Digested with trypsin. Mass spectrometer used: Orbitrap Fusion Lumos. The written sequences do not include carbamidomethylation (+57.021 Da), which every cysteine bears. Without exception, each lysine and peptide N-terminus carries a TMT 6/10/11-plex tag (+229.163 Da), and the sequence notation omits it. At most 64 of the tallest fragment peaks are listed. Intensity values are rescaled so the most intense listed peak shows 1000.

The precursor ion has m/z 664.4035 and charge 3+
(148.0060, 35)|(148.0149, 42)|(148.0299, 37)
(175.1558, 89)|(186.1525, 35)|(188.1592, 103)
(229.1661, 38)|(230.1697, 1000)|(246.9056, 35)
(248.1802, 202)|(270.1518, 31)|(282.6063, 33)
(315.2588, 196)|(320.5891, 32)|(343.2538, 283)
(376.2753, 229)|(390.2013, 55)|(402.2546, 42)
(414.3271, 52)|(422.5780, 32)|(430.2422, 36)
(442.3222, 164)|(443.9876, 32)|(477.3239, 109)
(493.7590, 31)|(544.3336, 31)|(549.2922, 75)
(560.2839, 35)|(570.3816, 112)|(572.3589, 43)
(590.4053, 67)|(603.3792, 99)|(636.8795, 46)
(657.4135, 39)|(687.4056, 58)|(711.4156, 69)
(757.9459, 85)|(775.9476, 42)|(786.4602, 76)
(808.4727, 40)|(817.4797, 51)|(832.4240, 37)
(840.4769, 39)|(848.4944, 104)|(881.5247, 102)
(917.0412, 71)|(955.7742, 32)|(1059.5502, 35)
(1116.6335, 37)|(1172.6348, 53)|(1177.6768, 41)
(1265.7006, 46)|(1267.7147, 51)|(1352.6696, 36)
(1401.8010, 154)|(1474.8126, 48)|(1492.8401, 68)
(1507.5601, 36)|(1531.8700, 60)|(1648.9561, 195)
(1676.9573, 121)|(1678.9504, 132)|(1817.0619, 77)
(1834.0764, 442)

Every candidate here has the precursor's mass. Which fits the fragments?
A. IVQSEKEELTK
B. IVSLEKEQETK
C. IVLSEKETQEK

A

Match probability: 0.99
Annotation: whole tag at 230.1697, a1 at 315.2588, b1 at 343.2538, y1 at 376.2753, a2 at 414.3271, b2 at 442.3222, y2 at 477.3239, b3 at 570.3816, b6^2 at 572.3589, y3 at 590.4053, y6^2 at 603.3792, b7^2 at 636.8795, b4 at 657.4135, y8^2 at 711.4156, b9^2 at 757.9459, b5 at 786.4602, b10^2 at 808.4727, y5 at 848.4944, b8 at 1401.8010, y9-18 at 1531.8700, y10 at 1648.9561